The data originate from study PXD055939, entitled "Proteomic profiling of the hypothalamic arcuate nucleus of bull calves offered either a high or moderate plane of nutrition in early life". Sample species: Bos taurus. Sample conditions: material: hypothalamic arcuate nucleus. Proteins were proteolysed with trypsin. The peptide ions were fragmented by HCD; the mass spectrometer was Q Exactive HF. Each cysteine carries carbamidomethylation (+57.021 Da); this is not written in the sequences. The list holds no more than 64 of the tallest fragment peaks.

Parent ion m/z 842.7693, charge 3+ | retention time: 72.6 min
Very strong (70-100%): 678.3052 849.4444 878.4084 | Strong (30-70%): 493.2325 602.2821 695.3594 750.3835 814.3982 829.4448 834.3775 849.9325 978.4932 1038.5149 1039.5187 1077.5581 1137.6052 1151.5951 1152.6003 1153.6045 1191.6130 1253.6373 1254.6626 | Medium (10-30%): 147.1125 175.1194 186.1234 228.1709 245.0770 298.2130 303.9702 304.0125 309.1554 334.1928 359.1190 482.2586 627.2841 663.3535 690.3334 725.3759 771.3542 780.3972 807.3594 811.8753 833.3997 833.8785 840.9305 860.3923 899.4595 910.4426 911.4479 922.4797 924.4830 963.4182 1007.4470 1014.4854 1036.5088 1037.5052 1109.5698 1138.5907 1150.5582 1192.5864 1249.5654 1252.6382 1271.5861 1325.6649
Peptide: VKPVFEEPPNPTNVEVSLQQM[+15.9949]K (prob. 90%)
Modifications: oxidation on M21
Bonds covered: 10 of 21
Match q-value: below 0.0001
Measured neutral mass: 2525.286 Da
Order taken from the database: V1-K2, P3-E7, P8-N10, P11-T12, L18-M21
Marked peaks:
* 147.1125 = y1
* 663.3535 = y5
* 750.3835 = y6
* 849.4444 = y7
* 978.4932 = y8
* 1077.5581 = y9
* 1191.6130 = y10
* 695.3594 = y12²⁺
* 228.1709 = b2
* 829.4448 = b7
* 1137.6052 = b10
* 725.3759 = b13²⁺
* 840.9305 = y15-NH3²⁺
* 309.1554 = int PPN
* 602.2821 = int PVFEE